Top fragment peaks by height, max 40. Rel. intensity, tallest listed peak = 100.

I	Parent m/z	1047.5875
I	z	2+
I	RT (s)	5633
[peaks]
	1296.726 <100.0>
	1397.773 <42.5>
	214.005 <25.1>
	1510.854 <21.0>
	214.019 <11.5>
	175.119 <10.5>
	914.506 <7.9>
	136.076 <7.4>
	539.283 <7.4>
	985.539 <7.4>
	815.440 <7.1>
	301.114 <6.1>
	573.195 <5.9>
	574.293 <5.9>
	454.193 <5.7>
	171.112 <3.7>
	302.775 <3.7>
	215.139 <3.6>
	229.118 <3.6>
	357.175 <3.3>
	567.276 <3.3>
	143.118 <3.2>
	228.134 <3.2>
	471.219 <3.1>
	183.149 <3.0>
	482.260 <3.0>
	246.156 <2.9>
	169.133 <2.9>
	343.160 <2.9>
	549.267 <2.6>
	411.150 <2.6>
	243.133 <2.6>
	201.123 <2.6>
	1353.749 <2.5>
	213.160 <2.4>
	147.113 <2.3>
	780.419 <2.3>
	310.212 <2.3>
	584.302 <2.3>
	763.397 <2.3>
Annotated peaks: 1296.726 [y13], 1397.773 [y14], 1510.854 [y15], 175.119 [y1], 914.506 [y9], 985.539 [y10], 815.440 [y8], 301.114 [internal-AND], 574.293 [y6], 454.193 [b5-NH3], 171.112 [b2], 215.139 [internal-LT], 229.118 [internal-DL], 567.276 [b6-NH3], 143.118 [a2], 228.134 [internal-VQ], 471.219 [b5], 246.156 [y2], 343.160 [internal-NDL], 201.123 [internal-DL-CO], 780.419 [b8-H2O], 584.302 [b6]
Best hit: GLANDLLTPTLAVQLGEAAAR
Confidence in the match: confident
Modifications: none
Theoretical neutral mass: 2093.1481 Da
Bond coverage: 11 of 20

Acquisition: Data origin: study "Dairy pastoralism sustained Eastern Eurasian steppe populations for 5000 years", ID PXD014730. Conditions of this sample: organism: Homo sapiens (ancient); material: dental calculus; extract: demineralized, SP3 protein extraction. Enzyme: trypsin. Instrument = Q Exactive.